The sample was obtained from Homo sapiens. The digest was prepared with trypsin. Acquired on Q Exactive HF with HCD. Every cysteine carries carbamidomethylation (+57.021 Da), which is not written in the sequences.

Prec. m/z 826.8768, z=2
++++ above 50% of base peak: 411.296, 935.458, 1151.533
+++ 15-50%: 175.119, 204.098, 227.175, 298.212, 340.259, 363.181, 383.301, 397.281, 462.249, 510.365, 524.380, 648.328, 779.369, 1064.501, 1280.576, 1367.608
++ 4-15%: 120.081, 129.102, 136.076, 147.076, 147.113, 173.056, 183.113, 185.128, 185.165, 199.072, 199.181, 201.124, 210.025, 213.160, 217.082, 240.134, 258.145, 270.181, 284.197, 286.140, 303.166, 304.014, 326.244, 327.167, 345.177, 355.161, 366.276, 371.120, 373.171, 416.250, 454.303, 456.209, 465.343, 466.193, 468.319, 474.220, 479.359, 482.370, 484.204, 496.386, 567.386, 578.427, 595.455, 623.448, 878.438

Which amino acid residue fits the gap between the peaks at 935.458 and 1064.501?
The interval measures 129.043 and matches glutamate (E), residue mass 129.043.

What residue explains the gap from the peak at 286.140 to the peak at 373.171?
With a residue mass of 87.032, serine (S) matches the gap of 87.031.

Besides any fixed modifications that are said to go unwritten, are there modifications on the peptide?
Yes. Mods: deamidation on N1.

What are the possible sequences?
N[Deamidated]GLSESEGVMWVGMR [high]

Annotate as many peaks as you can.
b2 = 173.056 | y1 = 175.119 | a3 = 258.145 | b3 = 286.140 | a4 = 345.177 | b4-H2O = 355.161 | y3 = 363.181 | b4 = 373.171 | y4 = 462.249 | internal-GVMW = 474.220 | b5-H2O = 484.204 | y5 = 648.328 | y6 = 779.369 | y7 = 878.438 | y8 = 935.458 | y9 = 1064.501 | y10 = 1151.533 | y11 = 1280.576 | y12 = 1367.608

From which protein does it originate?
NACHT, LRR and PYD domains-containing protein 9 (NLRP9, Q7RTR0), residues 418 to 432.

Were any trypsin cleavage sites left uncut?
It has none.

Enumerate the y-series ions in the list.
y1, y3, y4, y5, y6, y7, y8, y9, y10, y11 and y12.